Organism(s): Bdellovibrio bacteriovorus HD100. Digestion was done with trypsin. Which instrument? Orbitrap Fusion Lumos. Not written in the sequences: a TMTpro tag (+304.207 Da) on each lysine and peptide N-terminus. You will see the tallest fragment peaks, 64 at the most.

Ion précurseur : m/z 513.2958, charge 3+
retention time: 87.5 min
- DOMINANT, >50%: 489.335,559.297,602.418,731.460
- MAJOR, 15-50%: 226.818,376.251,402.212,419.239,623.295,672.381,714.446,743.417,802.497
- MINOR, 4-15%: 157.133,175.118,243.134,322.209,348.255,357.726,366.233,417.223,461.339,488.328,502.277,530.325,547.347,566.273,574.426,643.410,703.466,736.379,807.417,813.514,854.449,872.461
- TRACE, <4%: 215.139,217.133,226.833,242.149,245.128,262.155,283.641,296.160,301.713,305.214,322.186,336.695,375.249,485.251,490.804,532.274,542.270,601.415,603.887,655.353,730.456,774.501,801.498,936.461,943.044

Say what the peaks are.
175.118 -> y1; 215.139 -> LE-CO internal; 217.133 -> PF-CO internal; 242.149 -> ALG internal; 243.134 -> LE internal; 245.128 -> PF internal; 283.641 -> y4^2; 305.214 -> cleaved tag; 322.186 -> y2; 348.255 -> a1; 376.251 -> b1; 402.212 -> y3-NH3; 419.239 -> y3; 461.339 -> a2; 489.335 -> b2; 502.277 -> y4-CH4SO; 559.297 -> y5-CH4SO; 566.273 -> y4; 574.426 -> a3; 602.418 -> b3; 623.295 -> y5; 672.381 -> y6-CH4SO; 703.466 -> a4; 731.460 -> b4; 736.379 -> y6; 743.417 -> y7-CH4SO; 774.501 -> a5; 802.497 -> b5; 807.417 -> y7; 872.461 -> y8-CH4SO; 936.461 -> y8

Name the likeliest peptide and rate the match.
ALLEALGM(+15.99)PFR, 0.99